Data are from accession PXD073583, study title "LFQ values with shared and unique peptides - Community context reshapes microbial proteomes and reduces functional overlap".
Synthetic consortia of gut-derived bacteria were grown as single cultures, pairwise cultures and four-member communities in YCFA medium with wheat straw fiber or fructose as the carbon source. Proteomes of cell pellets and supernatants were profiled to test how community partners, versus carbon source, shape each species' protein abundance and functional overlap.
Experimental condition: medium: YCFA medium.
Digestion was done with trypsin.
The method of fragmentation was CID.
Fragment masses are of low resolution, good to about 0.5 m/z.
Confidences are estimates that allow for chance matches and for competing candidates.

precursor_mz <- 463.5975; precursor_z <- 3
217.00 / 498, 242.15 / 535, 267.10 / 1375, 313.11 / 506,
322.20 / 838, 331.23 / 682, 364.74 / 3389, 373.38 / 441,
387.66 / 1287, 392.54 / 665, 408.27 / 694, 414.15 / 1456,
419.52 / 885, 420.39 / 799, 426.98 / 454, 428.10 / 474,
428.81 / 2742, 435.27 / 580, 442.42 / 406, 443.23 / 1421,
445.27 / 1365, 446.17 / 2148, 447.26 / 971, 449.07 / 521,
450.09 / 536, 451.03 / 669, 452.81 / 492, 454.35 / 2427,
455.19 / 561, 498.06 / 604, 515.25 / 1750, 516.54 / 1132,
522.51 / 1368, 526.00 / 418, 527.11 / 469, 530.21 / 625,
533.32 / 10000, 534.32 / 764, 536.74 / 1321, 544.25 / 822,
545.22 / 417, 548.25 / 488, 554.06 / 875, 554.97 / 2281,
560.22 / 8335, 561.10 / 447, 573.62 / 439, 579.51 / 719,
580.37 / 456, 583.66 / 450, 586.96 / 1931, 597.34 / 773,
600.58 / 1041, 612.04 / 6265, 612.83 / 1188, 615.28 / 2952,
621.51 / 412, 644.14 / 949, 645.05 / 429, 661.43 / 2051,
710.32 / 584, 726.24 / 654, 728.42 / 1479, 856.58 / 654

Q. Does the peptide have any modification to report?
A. No, nothing to report.

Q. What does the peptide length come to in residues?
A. The peptide has 13 residues.

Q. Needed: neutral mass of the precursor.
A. First m/z − 1.00728, then × 3: 1387.771 Da.

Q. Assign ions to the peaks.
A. 533.32 (y5+), 267.10 (y5++), 661.43 (y6+), 331.23 (y6++), 387.66 (y7++), 586.96 (y11++), 217.00 (b2+), 443.23 (b4+), 544.25 (b5+), 615.28 (b6+), 728.42 (b7+), 364.74 (b7++), 856.58 (b8+), 428.81 (b8++), 515.25 (y5-H2O+), 597.34 (b6-H2O+), 534.32 (y5+ isotope)

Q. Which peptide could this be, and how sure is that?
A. SELLTALQPAFAK, 99%